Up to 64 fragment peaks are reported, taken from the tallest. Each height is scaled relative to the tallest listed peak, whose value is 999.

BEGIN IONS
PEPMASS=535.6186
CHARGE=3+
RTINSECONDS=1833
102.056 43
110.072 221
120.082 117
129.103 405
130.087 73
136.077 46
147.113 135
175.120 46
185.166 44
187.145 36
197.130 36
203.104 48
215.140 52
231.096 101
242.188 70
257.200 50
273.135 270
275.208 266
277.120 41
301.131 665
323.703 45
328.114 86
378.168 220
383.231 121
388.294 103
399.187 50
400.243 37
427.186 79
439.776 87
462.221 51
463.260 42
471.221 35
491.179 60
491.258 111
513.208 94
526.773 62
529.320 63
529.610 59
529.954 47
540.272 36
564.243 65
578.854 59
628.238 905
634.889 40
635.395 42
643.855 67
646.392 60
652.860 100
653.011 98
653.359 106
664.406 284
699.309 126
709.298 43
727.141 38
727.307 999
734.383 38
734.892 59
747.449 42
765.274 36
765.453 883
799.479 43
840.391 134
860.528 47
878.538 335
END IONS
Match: HYPDDVLTEFIKK, secure, 99%
Modifications: none | Elemental formula: C75H113N17O22 | Precursor mass error: +5.8 ppm | Share of listed intensity explained: 89% | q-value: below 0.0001 | Measured neutral mass: 1603.834 Da
Annotated peaks:
* 147.113 = y1
* 275.208 = y2
* 388.294 = y3
* 664.406 = y5
* 765.453 = y6
* 383.231 = y6^2
* 878.538 = y7
* 439.776 = y7^2
* 652.860 = y11^2
* 301.131 = b2
* 513.208 = b4
* 628.238 = b5
* 727.307 = b6
* 840.391 = b7
* 471.221 = b8^2
* 129.103 = y1-H2O
* 130.087 = y1-NH3
* 257.200 = y2-H2O
* 646.392 = y5-H2O
* 323.703 = y5-H2O^2
* 747.449 = y6-H2O
* 860.528 = y7-H2O
* 643.855 = y11-H2O^2
* 709.298 = b6-H2O
* 462.221 = b8-H2O^2
* 273.135 = a2
* 699.309 = a6
* 529.610 = precursor-H2O^3
* 187.145 = int LT-CO
* 197.130 = int LT-H2O
* 203.104 = int TE-CO
* 215.140 = int LT
* 231.096 = int TE
* 242.188 = int IK
* 277.120 = int EF
* 328.114 = int PDD
* 378.168 = int TEF
* 427.186 = int PDDV
* 491.179 = int YPDD
* 540.272 = int PDDVL
* 102.056 = imm. E
* 110.072 = imm. H
* 120.082 = imm. F
* 136.077 = imm. Y
* 653.359 = y11^2 iso1

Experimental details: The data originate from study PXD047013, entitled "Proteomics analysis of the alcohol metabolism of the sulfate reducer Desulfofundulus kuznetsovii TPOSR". Taxonomy: Desulfofundulus sp. TPOSR. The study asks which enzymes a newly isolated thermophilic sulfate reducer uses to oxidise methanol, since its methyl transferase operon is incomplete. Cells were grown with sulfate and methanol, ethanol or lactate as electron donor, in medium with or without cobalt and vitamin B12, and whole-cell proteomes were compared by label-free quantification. Sample conditions: strain: TPOSR (DSM 110707); genome: GCF_011393055.1; material: cells; treatment: lactate (20 mM) as electron donor; time: mid-exponential phase. The enzyme used for digestion was trypsin. Recorded with HCD fragmentation (instrument: Orbitrap Exploris 480).